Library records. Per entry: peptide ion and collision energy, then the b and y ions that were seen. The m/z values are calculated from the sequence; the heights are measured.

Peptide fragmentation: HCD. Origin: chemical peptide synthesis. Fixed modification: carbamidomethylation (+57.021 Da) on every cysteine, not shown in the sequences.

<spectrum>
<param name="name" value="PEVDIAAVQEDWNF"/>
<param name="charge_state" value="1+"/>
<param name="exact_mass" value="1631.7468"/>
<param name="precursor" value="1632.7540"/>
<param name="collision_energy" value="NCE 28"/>
<MZ>227.103 280.129 326.171 441.198 554.282 625.319 696.356 795.425 838.337 923.483 1052.526 1079.479 1167.553 1353.632 1467.675</MZ>
<relInt>11 6 39 72 36 39 100 68 15 23 29 10 39 16 12</relInt>
<annotation>"b2" "y2" "b3" "b4" "b5" "b6" "b7" "b8" "y6" "b9" "b10" "y9" "b11" "b12" "b13"</annotation>
</spectrum>

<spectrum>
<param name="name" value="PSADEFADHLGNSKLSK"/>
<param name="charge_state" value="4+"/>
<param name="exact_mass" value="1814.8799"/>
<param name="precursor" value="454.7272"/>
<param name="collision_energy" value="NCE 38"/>
<MZ>147.113 185.092 234.145 256.129 328.526 347.229 367.214 371.156 423.756 475.324 492.285 500.199 549.799 562.356 585.317 647.267 658.852 676.399 723.373 733.420 780.886 833.331 846.504 983.563 1098.590 1169.627</MZ>
<relInt>57 36 100 9 5 56 6 71 4 11 29 29 12 13 24 6 18 8 6 56 13 9 29 8 7 5</relInt>
<annotation>"y1" "b2" "y2" "b3" "y9³⁺" "y3" "y7²⁺" "b4" "y8²⁺" "y4" "y9²⁺" "b5" "y10²⁺" "y5" "y11²⁺" "b6" "y12²⁺" "y6" "y13²⁺" "y7" "y14²⁺" "b8" "y8" "y9" "y10" "y11"</annotation>
</spectrum>

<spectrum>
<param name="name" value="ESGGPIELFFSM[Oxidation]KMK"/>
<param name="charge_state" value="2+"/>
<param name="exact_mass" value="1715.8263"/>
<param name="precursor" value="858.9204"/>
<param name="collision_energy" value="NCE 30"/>
<MZ>147.113 278.153 541.262 640.316 693.862 722.372 750.883 787.384 794.399 934.453 1047.537 1176.579 1289.663</MZ>
<relInt>33 9 12 35 64 43 42 39 46 100 67 78 14</relInt>
<annotation>"y1" "y2" "b6" "y5" "y11²⁺" "y12²⁺" "y13²⁺" "y6" "y14²⁺" "y7" "y8" "y9" "y10"</annotation>
</spectrum>

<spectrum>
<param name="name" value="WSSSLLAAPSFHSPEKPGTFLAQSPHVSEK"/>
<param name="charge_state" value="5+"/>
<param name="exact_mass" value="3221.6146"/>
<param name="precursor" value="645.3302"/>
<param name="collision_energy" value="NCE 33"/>
<MZ>147.113 274.119 276.155 300.161 348.687 361.151 363.187 392.203 456.233 462.256 491.751 499.928 542.626 548.293 599.315 608.309 617.992 621.828 647.002 674.351 692.688 696.367 741.711 745.388 749.388 770.722 771.395 783.400 803.073 813.436 826.752 850.431 888.126 911.458 926.484 970.000 982.495 1038.529 1095.579 1204.106 1497.770</MZ>
<relInt>79 80 8 23 31 7 79 14 17 42 19 40 8 21 40 15 11 7 8 17 22 86 14 17 54 10 17 61 100 23 36 51 30 46 37 27 66 21 26 10 14</relInt>
<annotation>"y1" "b2" "y2" "y5²⁺" "y6²⁺" "b3" "y3" "y7²⁺" "y8²⁺" "y4" "y9²⁺" "y14³⁺" "y15³⁺" "y10²⁺" "y5" "b17³⁺" "y17³⁺" "y11²⁺" "y18³⁺" "b6" "y19³⁺" "y6" "y20³⁺" "b7" "y14²⁺" "y21³⁺" "b22³⁺" "y7" "y22³⁺" "y15²⁺" "y23³⁺" "y24³⁺" "y25³⁺" "y8" "y17²⁺" "y18²⁺" "y9" "y19²⁺" "y10" "y22²⁺" "y14"</annotation>
</spectrum>

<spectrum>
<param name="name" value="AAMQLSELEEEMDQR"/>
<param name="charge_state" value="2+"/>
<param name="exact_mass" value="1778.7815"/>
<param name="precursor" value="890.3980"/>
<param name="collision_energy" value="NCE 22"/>
<MZ>175.119 274.122 303.178 402.181 418.204 515.265 549.245 602.297 678.288 689.811 731.339 753.841 807.330 819.361 844.423 854.879 936.373 973.466 1049.457 1102.509 1178.499 1231.551 1265.531 1362.592 1378.615 1477.619 1506.674</MZ>
<relInt>11 7 24 30 33 60 29 18 30 1 22 26 47 37 38 2 69 26 58 14 29 14 100 10 32 6 4</relInt>
<annotation>"y1" "b3" "y2" "b4" "y3" "b5" "y4" "b6" "y5" "y11²⁺" "b7" "y12²⁺" "y6" "y13²⁺" "b8" "y14²⁺" "y7" "b9" "y8" "b10" "y9" "b11" "y10" "b12" "y11" "b13" "y12"</annotation>
</spectrum>

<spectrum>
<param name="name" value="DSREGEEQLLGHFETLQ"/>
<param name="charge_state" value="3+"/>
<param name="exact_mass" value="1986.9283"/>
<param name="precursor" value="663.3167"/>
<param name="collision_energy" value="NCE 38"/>
<MZ>147.076 260.160 359.167 402.162 466.191 488.210 522.733 529.287 674.274 676.315 749.850 803.317 814.371 815.391 864.895 931.375 1044.459 1157.543 1214.565 1351.624</MZ>
<relInt>100 14 7 7 8 5 6 6 19 51 23 18 44 5 11 30 20 24 43 6</relInt>
<annotation>"y1" "y2" "b3" "b7²⁺" "b8²⁺" "b4" "b9²⁺" "y9²⁺" "b6" "b12²⁺" "b13²⁺" "b7" "b14²⁺" "y14²⁺" "b15²⁺" "b8" "b9" "b10" "b11" "b12"</annotation>
</spectrum>

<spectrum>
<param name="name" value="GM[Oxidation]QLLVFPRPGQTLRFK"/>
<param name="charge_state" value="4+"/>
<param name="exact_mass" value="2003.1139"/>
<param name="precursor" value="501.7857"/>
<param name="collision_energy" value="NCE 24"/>
<MZ>147.113 205.064 333.123 400.572 446.207 449.595 473.777 482.617 520.312 551.828 558.007 559.291 600.354 600.693 658.359 664.414 673.888 723.422 779.964 836.506</MZ>
<relInt>3 35 16 5 11 37 2 24 35 1 22 8 97 57 8 3 100 61 31 2</relInt>
<annotation>"y1" "b2" "b3" "y10³⁺" "b4" "y11³⁺" "y8²⁺" "y12³⁺" "y13³⁺" "y9²⁺" "y14³⁺" "b5" "y10²⁺" "y15³⁺" "b6" "y5" "y11²⁺" "y12²⁺" "y13²⁺" "y14²⁺"</annotation>
</spectrum>